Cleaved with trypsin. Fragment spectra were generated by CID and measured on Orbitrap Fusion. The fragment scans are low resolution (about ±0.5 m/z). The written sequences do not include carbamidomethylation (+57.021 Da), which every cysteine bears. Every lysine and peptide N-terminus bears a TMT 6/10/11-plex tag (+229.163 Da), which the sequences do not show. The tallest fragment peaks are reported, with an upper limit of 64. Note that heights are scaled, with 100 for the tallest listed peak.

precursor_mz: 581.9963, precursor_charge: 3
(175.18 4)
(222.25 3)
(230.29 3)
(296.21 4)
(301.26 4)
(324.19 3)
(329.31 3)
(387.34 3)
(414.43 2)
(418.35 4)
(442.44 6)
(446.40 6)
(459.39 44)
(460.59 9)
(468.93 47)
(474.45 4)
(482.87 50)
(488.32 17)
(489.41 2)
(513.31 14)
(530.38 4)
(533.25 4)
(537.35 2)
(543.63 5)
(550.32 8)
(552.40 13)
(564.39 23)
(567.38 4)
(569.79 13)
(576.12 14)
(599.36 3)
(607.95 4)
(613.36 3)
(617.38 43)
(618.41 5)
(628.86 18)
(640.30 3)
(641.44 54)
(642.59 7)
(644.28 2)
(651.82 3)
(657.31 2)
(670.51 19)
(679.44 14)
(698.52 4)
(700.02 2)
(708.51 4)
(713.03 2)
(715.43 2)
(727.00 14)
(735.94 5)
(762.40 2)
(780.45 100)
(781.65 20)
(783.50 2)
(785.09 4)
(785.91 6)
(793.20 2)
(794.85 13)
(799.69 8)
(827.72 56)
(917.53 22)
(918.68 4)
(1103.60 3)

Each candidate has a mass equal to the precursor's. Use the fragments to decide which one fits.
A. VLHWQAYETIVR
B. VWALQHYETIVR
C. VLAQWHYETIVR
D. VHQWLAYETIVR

Selected: C, VLAQWHYETIVR.

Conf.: secure
Fragment annotation: 175.18 y1 | 301.26 a1 | 329.31 b1 | 387.34 y3 | 442.44 b2 | 459.39 y7++ | 482.87 b6++ | 488.32 y4 | 489.41 y4 13C | 513.31 b3 | 552.40 y8++ | 564.39 b7++ | 576.12 precursor-H2O+++ | 599.36 y5-H2O | 617.38 y5 | 618.41 y5 13C | 628.86 b8++ | 641.44 b4 | 642.59 b4 13C | 651.82 y10++ | 670.51 b9-H2O++ | 679.44 b9++ | 708.51 y11++ | 727.00 b10-H2O++ | 735.94 b10++ | 762.40 y6-H2O | 780.45 y6 | 781.65 y6 13C | 827.72 b5 | 917.53 y7 | 918.68 y7 13C | 1103.60 y8